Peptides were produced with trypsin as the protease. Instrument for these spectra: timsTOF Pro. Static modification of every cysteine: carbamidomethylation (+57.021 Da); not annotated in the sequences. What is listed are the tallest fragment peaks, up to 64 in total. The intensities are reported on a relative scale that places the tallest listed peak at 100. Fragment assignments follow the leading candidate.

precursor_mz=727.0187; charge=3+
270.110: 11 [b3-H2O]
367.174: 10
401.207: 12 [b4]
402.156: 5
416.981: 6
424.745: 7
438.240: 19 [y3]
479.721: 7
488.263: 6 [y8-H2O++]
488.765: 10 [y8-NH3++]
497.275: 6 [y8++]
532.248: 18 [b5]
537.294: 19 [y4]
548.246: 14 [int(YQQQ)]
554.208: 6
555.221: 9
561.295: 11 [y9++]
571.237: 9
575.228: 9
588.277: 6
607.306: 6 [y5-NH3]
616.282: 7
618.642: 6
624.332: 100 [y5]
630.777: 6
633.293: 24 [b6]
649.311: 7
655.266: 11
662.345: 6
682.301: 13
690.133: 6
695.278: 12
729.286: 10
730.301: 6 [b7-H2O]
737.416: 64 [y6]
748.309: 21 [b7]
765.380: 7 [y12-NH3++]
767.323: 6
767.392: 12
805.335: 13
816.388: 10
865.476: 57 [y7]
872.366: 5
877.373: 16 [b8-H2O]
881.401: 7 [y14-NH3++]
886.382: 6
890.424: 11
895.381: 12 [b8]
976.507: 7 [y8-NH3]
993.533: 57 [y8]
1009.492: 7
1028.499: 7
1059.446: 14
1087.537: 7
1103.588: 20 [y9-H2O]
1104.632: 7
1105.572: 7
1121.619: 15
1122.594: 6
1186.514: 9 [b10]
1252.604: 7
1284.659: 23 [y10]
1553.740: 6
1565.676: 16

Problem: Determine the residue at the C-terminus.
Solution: K, lysine.

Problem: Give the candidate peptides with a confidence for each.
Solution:
#1 AESLMTDFYQQQISVYQK, 99%

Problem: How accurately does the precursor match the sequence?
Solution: Calculated m/z 727.0174 implies an error of +1.8 ppm.

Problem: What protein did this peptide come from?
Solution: Outer membrane protein TolC (SAMN05444388_104238, A0A1M5MND3), residues 240 to 257.

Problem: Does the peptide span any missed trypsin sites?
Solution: No missed sites.

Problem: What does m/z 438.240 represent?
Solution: The ion y3 gives the peak at m/z 438.240; it corresponds to the last 3 residues (YQK), charge 1+.